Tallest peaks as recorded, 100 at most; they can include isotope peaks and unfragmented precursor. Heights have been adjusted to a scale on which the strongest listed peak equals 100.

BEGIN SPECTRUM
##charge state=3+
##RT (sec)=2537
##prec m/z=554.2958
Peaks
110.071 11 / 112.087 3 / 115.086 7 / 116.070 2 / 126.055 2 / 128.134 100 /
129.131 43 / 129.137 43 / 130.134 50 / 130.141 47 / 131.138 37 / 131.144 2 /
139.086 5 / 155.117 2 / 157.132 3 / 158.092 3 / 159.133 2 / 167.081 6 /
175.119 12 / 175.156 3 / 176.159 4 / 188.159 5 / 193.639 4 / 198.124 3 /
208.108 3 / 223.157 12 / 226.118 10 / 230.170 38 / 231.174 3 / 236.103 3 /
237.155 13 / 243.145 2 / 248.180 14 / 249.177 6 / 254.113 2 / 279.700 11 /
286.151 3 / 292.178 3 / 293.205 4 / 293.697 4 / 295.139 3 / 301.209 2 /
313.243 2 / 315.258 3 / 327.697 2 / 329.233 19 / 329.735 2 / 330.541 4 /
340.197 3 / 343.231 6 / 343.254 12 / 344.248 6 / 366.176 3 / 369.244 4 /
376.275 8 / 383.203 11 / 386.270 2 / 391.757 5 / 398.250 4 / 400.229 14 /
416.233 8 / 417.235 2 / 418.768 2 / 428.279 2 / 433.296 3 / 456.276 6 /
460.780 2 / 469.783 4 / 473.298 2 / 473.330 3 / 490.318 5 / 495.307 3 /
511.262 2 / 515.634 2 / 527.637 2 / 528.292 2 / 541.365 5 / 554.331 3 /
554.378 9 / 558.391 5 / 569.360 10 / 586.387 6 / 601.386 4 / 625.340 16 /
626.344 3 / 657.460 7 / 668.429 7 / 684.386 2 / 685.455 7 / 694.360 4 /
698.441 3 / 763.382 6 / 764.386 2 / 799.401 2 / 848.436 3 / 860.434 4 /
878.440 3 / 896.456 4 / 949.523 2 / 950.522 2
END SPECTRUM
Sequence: (tmt)-RSIVPS(ph)SPQPQR
How sure: 55%
Alternatives: (tmt)-RSIVPSS(ph)PQPQR [45%]
Species: Homo sapiens | Precursor neutral mass: 1659.866 Da
Peak annotations for the leading candidate:
| m/z | ion |
|---|---|
| 112.087 | imm R-NH3 |
| 128.134 | reporter |
| 129.131 | reporter |
| 129.137 | reporter |
| 130.134 | reporter |
| 130.141 | reporter |
| 131.138 | reporter |
| 131.144 | reporter |
| 158.092 | y1-NH3 |
| 175.119 | y1 |
| 193.639 | b1²⁺ |
| 230.170 | whole tag |
| 231.174 | whole tag 13C |
| 237.155 | b2²⁺ |
| 286.151 | y2-NH3 |
| 293.697 | b3²⁺ |
| 343.231 | b4²⁺ |
| 383.203 | y3-NH3 |
| 386.270 | b1 |
| 391.757 | b5²⁺ |
| 400.229 | y3 |
| 456.276 | b2-NH3 |
| 469.783 | b7-H3PO4²⁺ |
| 473.298 | b2 |
| 511.262 | y4-NH3 |
| 528.292 | y4 |
| 558.391 | a3 |
| 569.360 | b3-NH3 |
| 586.387 | b3 |
| 625.340 | y5 |
| 626.344 | y5 13C |
| 657.460 | a4 |
| 668.429 | b4-NH3 |
| 685.455 | b4 |
| 694.360 | y6-H2O |
| 878.440 | y8-H3PO4 |

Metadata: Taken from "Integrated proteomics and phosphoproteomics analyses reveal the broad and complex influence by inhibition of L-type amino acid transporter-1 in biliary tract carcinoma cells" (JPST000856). Biological source: Homo sapiens. The sample: strain: KKU-100; material: biliary tract cancer cells; extract: IMAC phosphopeptide enrichment. Proteolysis was carried out with trypsin. The instrument in this experiment was Q Exactive.